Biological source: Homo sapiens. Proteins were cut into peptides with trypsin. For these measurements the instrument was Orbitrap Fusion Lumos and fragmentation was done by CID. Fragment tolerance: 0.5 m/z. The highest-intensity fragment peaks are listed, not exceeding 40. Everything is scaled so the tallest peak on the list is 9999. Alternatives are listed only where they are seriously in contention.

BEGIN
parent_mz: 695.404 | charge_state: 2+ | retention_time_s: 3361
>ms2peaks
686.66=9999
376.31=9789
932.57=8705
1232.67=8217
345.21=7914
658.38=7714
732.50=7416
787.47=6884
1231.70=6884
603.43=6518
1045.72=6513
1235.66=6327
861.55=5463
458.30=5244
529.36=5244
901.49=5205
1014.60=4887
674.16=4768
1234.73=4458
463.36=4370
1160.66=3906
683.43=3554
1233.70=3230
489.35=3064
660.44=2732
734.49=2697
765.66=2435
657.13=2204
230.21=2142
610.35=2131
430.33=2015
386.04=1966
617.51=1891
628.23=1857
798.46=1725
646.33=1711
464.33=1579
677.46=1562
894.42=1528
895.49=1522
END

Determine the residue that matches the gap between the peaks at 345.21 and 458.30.
A difference of 113.09 is observed; it matches leucine or isoleucine (L/I), residue mass 113.08.

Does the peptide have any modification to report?
Yes: a TMT 6/10/11-plex tag on the N-terminus and a TMT 6/10/11-plex tag on K8.

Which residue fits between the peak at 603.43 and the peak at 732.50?
Delta = 129.07; match: glutamate (E) (residue mass 129.04).

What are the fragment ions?
y1 (376.31) | y2 (489.35) | y3 (603.43) | y4 (732.50) | y5 (861.55) | y6 (932.57) | y7 (1045.72) | b1 (345.21) | b2 (458.30) | b3 (529.36) | b4 (658.38) | b5 (787.47) | b6 (901.49) | b7 (1014.60) | a2 (430.33) | precursor-H2O++ (686.66)

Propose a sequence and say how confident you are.
(tmt)-DLAEENLK(tmt), near certain, 99%

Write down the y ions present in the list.
y1, y2, y3, y4, y5, y6 and y7.